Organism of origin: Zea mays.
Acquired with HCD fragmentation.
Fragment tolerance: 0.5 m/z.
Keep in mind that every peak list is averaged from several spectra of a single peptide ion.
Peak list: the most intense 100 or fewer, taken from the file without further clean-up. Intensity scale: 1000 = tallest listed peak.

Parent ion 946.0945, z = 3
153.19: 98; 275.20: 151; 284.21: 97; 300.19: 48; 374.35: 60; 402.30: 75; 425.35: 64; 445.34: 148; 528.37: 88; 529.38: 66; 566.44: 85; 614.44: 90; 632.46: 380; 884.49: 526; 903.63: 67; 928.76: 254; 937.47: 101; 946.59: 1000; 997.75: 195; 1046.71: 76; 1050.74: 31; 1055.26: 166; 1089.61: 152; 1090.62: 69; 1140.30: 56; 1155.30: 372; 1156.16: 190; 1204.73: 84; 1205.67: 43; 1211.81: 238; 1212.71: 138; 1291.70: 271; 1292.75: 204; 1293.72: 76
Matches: {"GEPMITVDHPTTEHSDGGGTEQDAVGAK": "90%"}
PTMs: none; Molecular formula: C116H182N34O47S; Monoisotopic mass: 2835.2617 Da; Intensity explained: 54%; Backbone bonds with an ion: 13 of 27
Fragment annotation: y26^3+ 884.49 | y23^2+ 1155.30 | y14 1291.70 | y19^2+ 928.76 | y24^2+ 1211.81 | y14 isotope 1292.75 | y20^2+ 997.75 | y21^2+ 1055.26 | y12 1089.61 | y3 275.20 | y5 445.34 | b3 284.21 | b5 528.37 | y13 1204.73 | y12 isotope 1090.62 | y4 374.35 | y13 isotope 1205.67